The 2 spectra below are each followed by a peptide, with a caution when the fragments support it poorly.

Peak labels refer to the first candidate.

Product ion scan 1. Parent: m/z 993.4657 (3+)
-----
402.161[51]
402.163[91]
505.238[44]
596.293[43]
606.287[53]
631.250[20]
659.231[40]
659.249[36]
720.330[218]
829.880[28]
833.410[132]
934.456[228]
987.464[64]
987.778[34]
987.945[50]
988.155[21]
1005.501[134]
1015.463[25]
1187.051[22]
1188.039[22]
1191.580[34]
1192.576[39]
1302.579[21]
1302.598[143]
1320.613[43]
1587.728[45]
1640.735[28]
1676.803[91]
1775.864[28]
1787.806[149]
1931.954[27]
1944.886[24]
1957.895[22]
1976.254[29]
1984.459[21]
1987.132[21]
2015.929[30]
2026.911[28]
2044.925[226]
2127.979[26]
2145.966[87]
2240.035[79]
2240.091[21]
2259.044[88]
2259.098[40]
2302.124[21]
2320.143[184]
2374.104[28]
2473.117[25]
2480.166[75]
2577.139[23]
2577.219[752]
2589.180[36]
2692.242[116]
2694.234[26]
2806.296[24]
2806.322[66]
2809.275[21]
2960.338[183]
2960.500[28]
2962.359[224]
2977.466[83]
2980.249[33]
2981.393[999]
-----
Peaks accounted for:
m/z 402.161: b4
m/z 505.238: y4
m/z 596.293: y10^2
m/z 606.287: y5
m/z 631.250: a6
m/z 659.249: b6
m/z 720.330: y6
m/z 829.880: b16^2
m/z 833.410: y7
m/z 934.456: y8
m/z 987.464: precursor-H2O^3
m/z 987.778: precursor-NH3^3
m/z 1005.501: y9
m/z 1187.051: b22^2
m/z 1191.580: y10
m/z 1192.576: y10 M+1
m/z 1302.598: b12
m/z 1320.613: y11
m/z 1587.728: b15
m/z 1640.735: b16-H2O
m/z 1676.803: y15
m/z 1775.864: y16
m/z 1787.806: b17
m/z 1931.954: y17
m/z 2026.911: b19-H2O
m/z 2044.925: b19
m/z 2127.979: b20-H2O
m/z 2145.966: b20
m/z 2259.044: b21
m/z 2302.124: y21-H2O
m/z 2320.143: y21
m/z 2480.166: y22
m/z 2577.219: y23
m/z 2692.242: y24
m/z 2806.296: y25
Putative peptide: TANDPC[Carbamidomethyl]PSGFRVPTSAEWATLNTNN[Deamidated]TR (low, 50%); TANDPC[Carbamidomethyl]PSGFRVPTSAEWATLNTN[Deamidated]NTR (low, 45%)
Localization is not certain.
Organism: Chryseobacterium nematophagum
Measured neutral mass: 2977.375 Da

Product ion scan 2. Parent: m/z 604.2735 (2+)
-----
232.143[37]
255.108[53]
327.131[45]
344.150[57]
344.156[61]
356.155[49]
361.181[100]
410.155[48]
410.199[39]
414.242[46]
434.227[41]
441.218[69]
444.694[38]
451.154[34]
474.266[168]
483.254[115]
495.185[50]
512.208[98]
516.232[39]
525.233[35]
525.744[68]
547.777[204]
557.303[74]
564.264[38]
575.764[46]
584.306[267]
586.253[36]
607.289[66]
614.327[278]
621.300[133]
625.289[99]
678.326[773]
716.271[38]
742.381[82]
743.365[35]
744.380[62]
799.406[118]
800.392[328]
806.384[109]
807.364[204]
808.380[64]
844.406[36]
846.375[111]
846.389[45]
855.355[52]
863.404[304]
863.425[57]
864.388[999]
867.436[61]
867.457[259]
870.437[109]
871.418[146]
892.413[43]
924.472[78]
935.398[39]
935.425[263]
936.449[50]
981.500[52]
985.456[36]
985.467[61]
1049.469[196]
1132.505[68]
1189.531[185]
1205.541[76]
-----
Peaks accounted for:
m/z 232.143: y2
m/z 255.108: b3-H2O
m/z 327.131: b4-NH3
m/z 344.156: b4
m/z 361.181: y3
m/z 474.266: y4
m/z 512.208: b6-H2O
m/z 516.232: y10-H2O^2
m/z 525.233: y10^2
m/z 557.303: y5-CH4SO
m/z 575.764: y11^2
m/z 614.327: y6-CH4SO
m/z 621.300: y5
m/z 678.326: y6
m/z 716.271: b8-H2O
m/z 743.365: y7-CH4SO
m/z 800.392: y8-CH4SO
m/z 807.364: y7
m/z 846.375: y8-H2O
m/z 864.388: y8
m/z 935.425: y9
m/z 985.467: y10-CH4SO
m/z 1049.469: y10
m/z 1132.505: y11-H2O
Putative peptide: GTNAGQ[Deamidated]GM[Oxidation]LEGR (high, 99%)
Matched intensity: 55%
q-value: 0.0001
Organism: Chryseobacterium nematophagum
Measured neutral mass: 1206.532 Da
Stretches of unproven order: G11-R12

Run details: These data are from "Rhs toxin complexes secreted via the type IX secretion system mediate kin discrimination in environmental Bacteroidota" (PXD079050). Organism of origin: Chryseobacterium nematophagum. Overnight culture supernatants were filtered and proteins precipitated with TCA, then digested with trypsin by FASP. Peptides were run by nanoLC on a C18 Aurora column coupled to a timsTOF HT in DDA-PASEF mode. Sample details: material: culture supernatant (secreted proteins); genotype: wild type; time: overnight culture; extract: TCA precipitation. Protease used: trypsin. The instrument in this experiment was timsTOF HT.